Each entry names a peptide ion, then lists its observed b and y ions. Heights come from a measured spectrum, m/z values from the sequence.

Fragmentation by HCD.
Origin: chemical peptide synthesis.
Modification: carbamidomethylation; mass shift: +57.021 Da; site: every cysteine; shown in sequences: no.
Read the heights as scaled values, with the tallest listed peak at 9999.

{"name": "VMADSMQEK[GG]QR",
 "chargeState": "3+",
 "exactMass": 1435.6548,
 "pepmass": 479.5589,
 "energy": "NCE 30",
 "data": [[175.1190, 2600, "y1"], [231.1162, 2900, "b2"], [303.1775, 4099, "y2"], [401.7119, 700, "y5^2"], [467.2322, 1300, "y6^2"], [504.2122, 600, "b5"], [510.7482, 2199, "y7^2"], [545.3154, 5297, "y3"], [568.2617, 1400, "y8^2"], [603.7802, 3100, "y9^2"], [635.2527, 500, "b6"], [669.3005, 1899, "y10^2"], [674.3580, 8700, "y4"], [802.4166, 9999, "y5"], [933.4571, 2300, "y6"], [1020.4891, 2400, "y7"], [1135.5160, 1400, "y8"]]}

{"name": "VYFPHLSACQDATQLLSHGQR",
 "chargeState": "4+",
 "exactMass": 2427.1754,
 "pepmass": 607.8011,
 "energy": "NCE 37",
 "data": [[175.1190, 1700, "y1"], [249.1326, 800, "y4^2"], [263.1390, 2700, "b2"], [292.6486, 800, "y5^2"], [303.1775, 300, "y2"], [349.1906, 600, "y6^2"], [360.1990, 3300, "y3"], [405.7327, 700, "y7^2"], [409.2143, 600, "y11^3"], [410.2074, 200, "b3"], [497.2579, 3100, "y4"], [520.2858, 800, "y9^2"], [555.8044, 600, "y10^2"], [584.2899, 9999, "y5"], [613.3178, 700, "y11^2"], [641.3148, 700, "y17^3"], [644.3191, 200, "b5"], [673.6656, 500, "y18^3"], [677.3471, 200, "y12^2"], [697.3740, 8598, "y6"], [757.3624, 300, "y13^2"], [792.8810, 200, "y14^2"], [810.4581, 5698, "y7"], [836.3970, 1100, "y15^2"], [892.9390, 500, "y16^2"], [938.5167, 3601, "y8"], [961.4685, 600, "y17^2"], [1009.9949, 200, "y18^2"], [1039.5643, 2400, "y9"], [1110.6014, 1100, "y10"], [1225.6284, 1100, "y11"], [1353.6870, 200, "y12"], [1671.7867, 200, "y15"]]}

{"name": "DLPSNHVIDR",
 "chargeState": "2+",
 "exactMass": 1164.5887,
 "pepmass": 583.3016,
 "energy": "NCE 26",
 "data": [[175.1190, 300, "y1"], [229.1183, 400, "b2"], [290.1459, 100, "y2"], [377.2037, 200, "y6^2"], [403.2299, 200, "y3"], [420.7198, 100, "y7^2"], [469.2462, 9999, "y8^2"], [502.2984, 200, "y4"], [525.7881, 1300, "y9^2"], [639.3573, 300, "y5"], [753.4002, 200, "y6"], [763.3734, 200, "b7"], [840.4323, 400, "y7"], [937.4850, 1899, "y8"], [991.4843, 200, "b9"]]}

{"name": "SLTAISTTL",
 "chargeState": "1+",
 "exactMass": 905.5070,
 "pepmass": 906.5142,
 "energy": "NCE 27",
 "data": [[201.1234, 987, "b2"], [233.1496, 741, "y2"], [302.1711, 1975, "b3"], [334.1973, 370, "y3"], [373.2082, 9999, "b4"], [421.2293, 494, "y4"], [486.2922, 5063, "b5"], [534.3134, 864, "y5"], [573.3243, 1852, "b6"], [605.3505, 247, "y6"], [674.3719, 370, "b7"], [706.3981, 370, "y7"], [775.4196, 370, "b8"]]}

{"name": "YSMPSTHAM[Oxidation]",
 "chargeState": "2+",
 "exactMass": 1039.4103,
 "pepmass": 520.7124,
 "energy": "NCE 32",
 "data": [[166.0532, 600, "y1"], [237.0903, 300, "y2"], [251.1026, 2900, "b2"], [330.1445, 2400, "y6^2"], [374.1493, 1100, "y3"], [395.6648, 600, "y7^2"], [475.1969, 800, "y4"], [562.2290, 1200, "y5"], [659.2817, 9999, "y6"], [790.3222, 1800, "y7"], [877.3542, 1500, "y8"]]}

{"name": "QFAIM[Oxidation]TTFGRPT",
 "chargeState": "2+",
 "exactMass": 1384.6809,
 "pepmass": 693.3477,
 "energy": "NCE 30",
 "data": [[120.0655, 2500, "y1"], [217.1183, 5000, "y2"], [276.1343, 5898, "b2"], [347.1714, 7797, "b3"], [373.2194, 700, "y3"], [430.2408, 4499, "y4"], [460.2554, 1400, "b4"], [463.7237, 1000, "y8^2"], [520.2657, 1400, "y9^2"], [577.3093, 4699, "y5"], [678.3569, 5400, "y6"], [779.4046, 9799, "y7"], [926.4400, 9999, "y8"], [1039.5240, 3701, "y9"], [1110.5612, 6201, "y10"], [1169.5771, 700, "b10"]]}

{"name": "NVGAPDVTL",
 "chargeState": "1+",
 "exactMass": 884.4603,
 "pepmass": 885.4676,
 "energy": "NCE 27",
 "data": [[214.1186, 800, "b2"], [233.1496, 100, "y2"], [271.1401, 1100, "b3"], [332.2180, 200, "y3"], [342.1772, 1500, "b4"], [439.2299, 100, "b5"], [544.2977, 9999, "y5"], [554.2569, 400, "b6"], [615.3348, 700, "y6"], [653.3253, 2099, "b7"], [672.3563, 900, "y7"], [754.3730, 700, "b8"], [771.4247, 300, "y8"]]}

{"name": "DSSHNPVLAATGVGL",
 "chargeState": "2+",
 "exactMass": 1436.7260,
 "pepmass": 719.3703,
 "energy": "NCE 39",
 "data": [[132.1019, 1899, "y1"], [189.1234, 3601, "y2"], [203.0663, 300, "b2"], [288.1918, 600, "y3"], [345.2133, 200, "y4"], [369.1643, 1899, "b7^2"], [425.7063, 2300, "b8^2"], [427.1572, 3300, "b4"], [446.2609, 300, "y5"], [461.2249, 1700, "b9^2"], [541.2001, 9999, "b5"], [547.2673, 200, "b11^2"], [625.3122, 100, "b13^2"], [638.2529, 1999, "b6"], [737.3213, 5200, "b7"], [850.4053, 4399, "b8"], [921.4424, 3000, "b9"], [992.4796, 900, "b10"], [1150.5487, 300, "b12"]]}

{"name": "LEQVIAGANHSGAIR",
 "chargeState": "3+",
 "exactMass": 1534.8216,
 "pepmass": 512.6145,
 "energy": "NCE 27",
 "data": [[175.1190, 400, "y1"], [243.1339, 4299, "b2"], [288.2030, 100, "y2"], [320.6799, 300, "y6^2"], [371.1925, 3100, "b3"], [377.7014, 400, "y7^2"], [413.2199, 500, "y8^2"], [416.2616, 500, "y4"], [441.7307, 4399, "y9^2"], [470.2609, 1200, "b4"], [477.2492, 8100, "y10^2"], [503.2936, 1000, "y5"], [533.7913, 9999, "y11^2"], [583.3254, 6699, "y12^2"], [640.3525, 700, "y6"], [647.3547, 6899, "y13^2"], [654.3821, 100, "b6"], [711.8760, 2199, "y14^2"], [754.3954, 600, "y7"], [825.4326, 300, "y8"], [882.4540, 1300, "y9"], [953.4911, 1500, "y10"], [1066.5752, 800, "y11"]]}